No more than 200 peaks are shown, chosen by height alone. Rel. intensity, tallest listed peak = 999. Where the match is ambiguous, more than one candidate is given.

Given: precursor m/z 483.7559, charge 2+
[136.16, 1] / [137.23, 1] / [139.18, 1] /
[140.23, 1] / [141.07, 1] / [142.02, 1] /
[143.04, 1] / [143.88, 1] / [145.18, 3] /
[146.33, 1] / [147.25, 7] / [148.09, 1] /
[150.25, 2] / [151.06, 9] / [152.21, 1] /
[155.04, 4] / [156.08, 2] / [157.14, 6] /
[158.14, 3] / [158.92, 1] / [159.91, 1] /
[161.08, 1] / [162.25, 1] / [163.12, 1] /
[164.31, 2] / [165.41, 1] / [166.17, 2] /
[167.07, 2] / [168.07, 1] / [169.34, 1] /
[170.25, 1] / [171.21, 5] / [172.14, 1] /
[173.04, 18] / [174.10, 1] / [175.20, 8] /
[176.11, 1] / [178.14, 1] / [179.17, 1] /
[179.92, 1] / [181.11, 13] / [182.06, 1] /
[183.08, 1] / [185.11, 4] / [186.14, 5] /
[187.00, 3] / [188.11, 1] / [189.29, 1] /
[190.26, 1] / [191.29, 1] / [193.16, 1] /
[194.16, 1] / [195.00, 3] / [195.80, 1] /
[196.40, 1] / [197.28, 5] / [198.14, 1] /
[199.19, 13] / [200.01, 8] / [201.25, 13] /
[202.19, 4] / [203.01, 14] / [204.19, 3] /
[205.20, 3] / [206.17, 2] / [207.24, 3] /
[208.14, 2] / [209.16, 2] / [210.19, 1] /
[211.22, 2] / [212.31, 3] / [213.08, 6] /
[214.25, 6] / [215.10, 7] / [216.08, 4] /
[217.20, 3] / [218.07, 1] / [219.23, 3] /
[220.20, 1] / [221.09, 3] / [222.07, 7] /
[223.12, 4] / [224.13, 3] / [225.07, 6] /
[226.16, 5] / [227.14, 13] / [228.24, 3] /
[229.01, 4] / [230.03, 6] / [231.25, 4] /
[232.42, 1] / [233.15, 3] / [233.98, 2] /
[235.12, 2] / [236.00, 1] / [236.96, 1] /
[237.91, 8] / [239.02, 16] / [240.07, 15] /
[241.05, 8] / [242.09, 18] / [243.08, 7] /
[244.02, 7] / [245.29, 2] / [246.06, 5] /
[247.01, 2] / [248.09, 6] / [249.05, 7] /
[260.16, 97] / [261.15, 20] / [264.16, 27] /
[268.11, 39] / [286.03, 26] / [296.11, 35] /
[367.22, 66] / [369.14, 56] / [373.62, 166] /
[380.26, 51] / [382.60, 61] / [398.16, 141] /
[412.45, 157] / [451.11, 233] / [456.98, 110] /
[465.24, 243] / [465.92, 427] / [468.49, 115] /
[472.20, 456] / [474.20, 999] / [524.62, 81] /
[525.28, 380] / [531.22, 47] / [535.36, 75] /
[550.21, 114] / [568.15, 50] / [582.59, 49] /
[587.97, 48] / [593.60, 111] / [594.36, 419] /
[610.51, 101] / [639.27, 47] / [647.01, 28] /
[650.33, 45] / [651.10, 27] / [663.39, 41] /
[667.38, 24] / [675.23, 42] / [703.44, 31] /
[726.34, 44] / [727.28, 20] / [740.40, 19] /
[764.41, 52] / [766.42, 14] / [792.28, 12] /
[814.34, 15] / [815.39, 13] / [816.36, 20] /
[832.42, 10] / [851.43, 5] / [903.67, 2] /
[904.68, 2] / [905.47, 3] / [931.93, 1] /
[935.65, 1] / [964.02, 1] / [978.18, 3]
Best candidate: DSTQVGDLK(+4) - 80%; or other - 20%
Neutral mass: 965.497 Da
Labelled peaks: 264.16 [y(2)], 268.11 [y(5)²⁺], 286.03 [b(3)-H2O], 373.62 [y(7)-H2O²⁺], 531.22 [b(5)], 535.36 [y(5)], 663.39 [y(6)], 675.23 [a(7)], 703.44 [b(7)], 764.41 [y(7)], 816.36 [b(8)]

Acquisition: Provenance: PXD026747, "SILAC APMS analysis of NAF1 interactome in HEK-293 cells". Source species: Homo sapiens. Experimental condition: strain: Flp-In T-REx 293; material: cells; time: 3 h induction. The digestion used trypsin. The measurements were made on LTQ Orbitrap Elite. Expect fragment mass errors of up to 0.5 m/z.